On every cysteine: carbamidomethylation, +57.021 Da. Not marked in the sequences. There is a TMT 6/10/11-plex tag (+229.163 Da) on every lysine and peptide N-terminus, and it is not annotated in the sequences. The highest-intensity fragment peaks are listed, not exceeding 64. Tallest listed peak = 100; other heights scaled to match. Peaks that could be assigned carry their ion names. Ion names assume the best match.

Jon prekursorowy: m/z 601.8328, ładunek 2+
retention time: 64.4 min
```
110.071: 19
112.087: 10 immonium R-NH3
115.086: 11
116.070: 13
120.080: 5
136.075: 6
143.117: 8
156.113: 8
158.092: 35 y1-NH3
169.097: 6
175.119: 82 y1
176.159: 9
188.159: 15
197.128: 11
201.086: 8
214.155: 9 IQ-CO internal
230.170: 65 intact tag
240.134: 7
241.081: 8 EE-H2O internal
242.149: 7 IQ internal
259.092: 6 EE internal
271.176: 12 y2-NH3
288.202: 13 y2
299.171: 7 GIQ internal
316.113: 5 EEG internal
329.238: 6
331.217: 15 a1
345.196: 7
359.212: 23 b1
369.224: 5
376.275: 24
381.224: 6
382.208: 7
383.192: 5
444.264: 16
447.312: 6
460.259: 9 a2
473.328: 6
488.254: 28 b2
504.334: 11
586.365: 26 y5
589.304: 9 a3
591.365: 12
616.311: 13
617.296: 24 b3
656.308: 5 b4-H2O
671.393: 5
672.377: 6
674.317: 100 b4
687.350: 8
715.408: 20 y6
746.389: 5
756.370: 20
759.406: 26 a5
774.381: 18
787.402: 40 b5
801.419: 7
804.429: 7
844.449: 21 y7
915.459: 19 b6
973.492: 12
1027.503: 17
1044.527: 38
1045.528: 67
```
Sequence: EEEGIQLR
Chance of being right: 60%
Alternatives: EEEGLQLR, 35%
These differ only by I and L, which have the same mass.
Precursor neutral mass: 1201.651 Da

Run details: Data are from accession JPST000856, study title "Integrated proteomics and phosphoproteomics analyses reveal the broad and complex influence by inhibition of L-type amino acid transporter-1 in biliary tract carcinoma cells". Species: Homo sapiens. Recorded for this sample: strain: KKU-213; material: biliary tract cancer cells; extract: whole proteome. The protease used was trypsin. Mass spectrometer used: Q Exactive.